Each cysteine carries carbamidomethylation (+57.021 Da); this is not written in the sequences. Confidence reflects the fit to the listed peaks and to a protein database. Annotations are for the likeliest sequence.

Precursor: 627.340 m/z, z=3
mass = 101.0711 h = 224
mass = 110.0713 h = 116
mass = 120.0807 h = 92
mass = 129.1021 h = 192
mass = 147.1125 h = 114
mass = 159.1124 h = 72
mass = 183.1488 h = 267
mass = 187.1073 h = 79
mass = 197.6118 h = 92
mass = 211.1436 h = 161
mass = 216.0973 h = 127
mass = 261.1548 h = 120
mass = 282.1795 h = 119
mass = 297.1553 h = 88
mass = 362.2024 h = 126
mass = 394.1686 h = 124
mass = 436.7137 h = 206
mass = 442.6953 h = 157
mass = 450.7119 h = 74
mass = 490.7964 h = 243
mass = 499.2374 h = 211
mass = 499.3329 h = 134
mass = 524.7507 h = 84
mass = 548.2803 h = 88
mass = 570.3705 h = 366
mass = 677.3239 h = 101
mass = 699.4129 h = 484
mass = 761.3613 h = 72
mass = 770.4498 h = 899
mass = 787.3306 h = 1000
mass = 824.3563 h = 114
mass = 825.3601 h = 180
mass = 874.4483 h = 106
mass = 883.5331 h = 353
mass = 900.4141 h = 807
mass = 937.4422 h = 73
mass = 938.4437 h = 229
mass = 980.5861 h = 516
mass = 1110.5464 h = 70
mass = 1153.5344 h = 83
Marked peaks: imm(Q) (101.0711), y1-H2O (129.1021), y1 (147.1125), internal LP-CO (183.1488), internal LP (211.1436), internal PLA (282.1795), b7²⁺ (394.1686), b8²⁺ (450.7119), y9²⁺ (490.7964), b9²⁺ (499.2374), y4 (499.3329), y5 (570.3705), y6 (699.4129), y7 (770.4498), b7 (787.3306), y8 (883.5331), b8 (900.4141), y9 (980.5861), b10 (1110.5464)
Interpretation: SNGREQDLPLAEAVRPK 90%
Mods: none
Formula: C79H134N26O27
Monoisotopic mass: 1878.9912 Da
Cleavages seen: 8 of 16
Stretches of unproven order: S1-D7, V14-P16
Likely interfering peptide: VSQLM(+15.99)EWTNK/2 at m/z 626.31, with b2 (187.1073), y2 (261.1548), y3 (362.2024), y4 (548.2803), y5 (677.3239), y6 (824.3563), y7 (937.4422)

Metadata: Organism(s): Homo sapiens. Recorded for this sample: strain: HEK293; material: cells; extract: total proteome; method: SILAC labelling; fraction: 03. Enzymatic digestion was performed using trypsin. Fragmentation technique: HCD.